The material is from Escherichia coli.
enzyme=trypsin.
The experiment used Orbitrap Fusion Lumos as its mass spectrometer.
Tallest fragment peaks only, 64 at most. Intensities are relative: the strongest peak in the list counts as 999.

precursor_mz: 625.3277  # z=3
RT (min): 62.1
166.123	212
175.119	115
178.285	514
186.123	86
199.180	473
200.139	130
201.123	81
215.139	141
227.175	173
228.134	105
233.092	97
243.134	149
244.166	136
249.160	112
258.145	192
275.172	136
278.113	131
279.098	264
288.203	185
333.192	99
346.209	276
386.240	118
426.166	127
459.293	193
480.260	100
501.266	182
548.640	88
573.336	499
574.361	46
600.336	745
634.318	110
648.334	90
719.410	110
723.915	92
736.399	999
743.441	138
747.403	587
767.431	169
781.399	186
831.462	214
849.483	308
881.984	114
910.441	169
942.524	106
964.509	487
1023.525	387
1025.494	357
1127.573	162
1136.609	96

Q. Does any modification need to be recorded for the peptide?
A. No modification to report.

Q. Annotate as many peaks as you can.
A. 736.399 = y6, 600.336 = b6, 747.403 = b7, 573.336 = y5, 964.509 = y8, 1025.494 = b9, 849.483 = y7, 346.209 = y3, 279.098 = internal-YD, 459.293 = y4, 258.145 = y2-NH3, 501.266 = b5, 1127.573 = y9, 275.172 = y2, 278.113 = internal-YN, 200.139 = internal-NL-CO, 426.166 = internal-FYD, 386.240 = b4, 719.410 = a7, 228.134 = internal-NL, 186.123 = internal-GK

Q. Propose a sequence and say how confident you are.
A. SGKLDVFYDLYNLAQK (very high)

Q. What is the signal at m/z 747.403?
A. The peak at m/z 747.403 is the ion b7, which here means the first 7 residues (SGKLDVF), charge 1+.

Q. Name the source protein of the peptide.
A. Tail-specific protease (prc, P23865), residues 106 to 121.

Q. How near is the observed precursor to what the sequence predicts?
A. Against the calculated m/z of 625.3280, the error is -0.5 ppm.